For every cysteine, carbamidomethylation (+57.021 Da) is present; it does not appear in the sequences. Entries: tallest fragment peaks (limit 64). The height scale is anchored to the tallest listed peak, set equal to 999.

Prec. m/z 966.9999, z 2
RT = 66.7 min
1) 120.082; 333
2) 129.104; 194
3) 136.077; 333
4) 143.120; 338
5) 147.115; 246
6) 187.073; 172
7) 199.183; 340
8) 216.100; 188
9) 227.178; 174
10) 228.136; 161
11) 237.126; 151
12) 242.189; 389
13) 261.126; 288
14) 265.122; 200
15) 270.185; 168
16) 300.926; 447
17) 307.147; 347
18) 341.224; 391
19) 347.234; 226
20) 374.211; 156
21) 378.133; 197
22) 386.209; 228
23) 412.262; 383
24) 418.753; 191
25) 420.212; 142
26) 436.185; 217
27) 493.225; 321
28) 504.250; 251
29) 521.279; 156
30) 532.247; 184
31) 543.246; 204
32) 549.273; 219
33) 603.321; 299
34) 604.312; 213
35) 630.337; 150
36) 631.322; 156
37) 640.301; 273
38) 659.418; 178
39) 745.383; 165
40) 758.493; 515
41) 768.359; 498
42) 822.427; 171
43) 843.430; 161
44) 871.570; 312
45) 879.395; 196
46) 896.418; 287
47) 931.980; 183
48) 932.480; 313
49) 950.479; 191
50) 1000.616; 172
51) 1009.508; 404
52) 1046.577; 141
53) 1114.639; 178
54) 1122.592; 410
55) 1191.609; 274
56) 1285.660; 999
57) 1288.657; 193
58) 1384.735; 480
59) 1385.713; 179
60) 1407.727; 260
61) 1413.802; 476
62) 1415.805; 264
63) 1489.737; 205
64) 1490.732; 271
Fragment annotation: 120.082: imm. F, 129.104: y1-H2O, 136.077: imm. Y, 147.115: y1, 237.126: a2, 265.122: b2, 307.147: y2, 386.209: internal-TGNL, 412.262: internal-LIQG, 436.185: b4, 493.225: y3, 521.279: a5, 532.247: b5-NH3, 549.273: b5, 630.337: b6-H2O, 631.322: b6-NH3, 640.301: y4, 768.359: y6, 879.395: y7-NH3, 896.418: y7, 1009.508: y8, 1122.592: y9, 1285.660: y10, 1384.735: y11
Match: YTGNLVYLIQGAFWCK, secure
Modified residues: only the fixed ones | Calculated monoisotopic mass: 1931.9604 Da | Precursor error: +12.9 ppm | Matched intensity: 43% | Peptide ends: one end was not made by the enzyme

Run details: Digestion enzyme: trypsin. Fragmentation: HCD; instrument: Q Exactive HF-X.